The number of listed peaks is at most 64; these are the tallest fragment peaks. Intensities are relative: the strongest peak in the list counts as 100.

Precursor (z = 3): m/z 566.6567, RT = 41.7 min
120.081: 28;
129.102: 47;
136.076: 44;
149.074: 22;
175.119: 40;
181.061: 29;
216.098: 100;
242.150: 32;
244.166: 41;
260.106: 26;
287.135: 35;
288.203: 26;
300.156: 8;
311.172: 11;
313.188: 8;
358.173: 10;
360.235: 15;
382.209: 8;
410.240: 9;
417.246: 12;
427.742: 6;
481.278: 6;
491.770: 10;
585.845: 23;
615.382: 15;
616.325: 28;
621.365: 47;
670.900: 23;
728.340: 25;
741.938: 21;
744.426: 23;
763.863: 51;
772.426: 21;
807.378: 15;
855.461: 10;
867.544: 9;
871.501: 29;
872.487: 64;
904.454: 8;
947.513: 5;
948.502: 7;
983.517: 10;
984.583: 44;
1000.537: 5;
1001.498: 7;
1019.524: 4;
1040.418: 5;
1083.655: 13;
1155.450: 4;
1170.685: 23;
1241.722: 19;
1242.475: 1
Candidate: SQAAVASVIVRPPSSTK
Reliability: 99%
Mods: none
Molecular formula: C73H128N22O24
Theoretical neutral mass: 1696.9472 Da
Precursor mass error: +0.6 ppm
Organism: Mus musculus
Observed mass: 1696.948 Da
Ions assigned: 616.325 is y6, 772.426 is y7, 871.501 is y8, 984.583 is y9, 1083.655 is y10, 1170.685 is y11, 585.845 is y11++, 1241.722 is y12, 621.365 is y12++, 670.900 is y13++, 741.938 is y15++, 216.098 is b2, 287.135 is b3, 358.173 is b4, 129.102 is y1-H2O, 300.156 is y6-NH3++, 427.742 is y8-NH3++, 242.150 is int(AAV), 313.188 is int(AAVA)

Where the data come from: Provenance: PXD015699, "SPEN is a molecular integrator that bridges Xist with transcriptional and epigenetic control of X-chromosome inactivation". The sample was taken from Mus musculus. Proteins were subjected to digestion with trypsin. Note that the data were acquired on Q Exactive HF-X with HCD fragmentation.